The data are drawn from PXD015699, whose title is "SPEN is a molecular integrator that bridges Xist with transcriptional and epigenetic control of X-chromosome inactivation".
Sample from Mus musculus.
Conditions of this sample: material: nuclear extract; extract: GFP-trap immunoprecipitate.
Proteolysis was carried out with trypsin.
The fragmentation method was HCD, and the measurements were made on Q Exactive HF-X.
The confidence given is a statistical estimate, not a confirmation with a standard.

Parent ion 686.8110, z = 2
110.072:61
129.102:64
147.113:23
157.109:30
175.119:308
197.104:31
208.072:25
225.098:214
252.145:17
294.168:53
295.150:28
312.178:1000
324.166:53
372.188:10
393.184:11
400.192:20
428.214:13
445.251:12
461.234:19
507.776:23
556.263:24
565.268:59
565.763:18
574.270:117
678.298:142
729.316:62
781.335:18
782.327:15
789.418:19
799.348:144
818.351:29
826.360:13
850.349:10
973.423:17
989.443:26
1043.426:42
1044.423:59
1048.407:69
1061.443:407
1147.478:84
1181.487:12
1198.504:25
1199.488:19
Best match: QDRFHDFDHR
How sure: 99%
Modified residues: none
Chemical formula: C59H81N21O18
Theoretical neutral mass: 1371.6068 Da
Share of listed intensity explained: 75%
Backbone bonds with an ion: 6 of 9
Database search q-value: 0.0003
From protein: Scaffold attachment factor B1 (Safb, D3YXK2)
Organism: Mus musculus
Measured neutral mass: 1371.607 Da
Order not fixed by the main ion series: Q1-D2, H5-D6, F7-D8
Peak assignments: 110.072 immonium H; 157.109 y1-H2O; 175.119 y1; 294.168 y2-H2O; 295.150 y2-NH3; 312.178 y2; 400.192 b3; 556.263 y4-H2O; 565.268 y8²⁺; 574.270 y4; 678.298 parent-NH3²⁺; 781.335 b6-H2O; 782.327 b6-NH3; 799.348 b6; 826.360 y6; 973.423 y7; 1043.426 b8-H2O; 1044.423 b8-NH3; 1061.443 b8; 1198.504 b9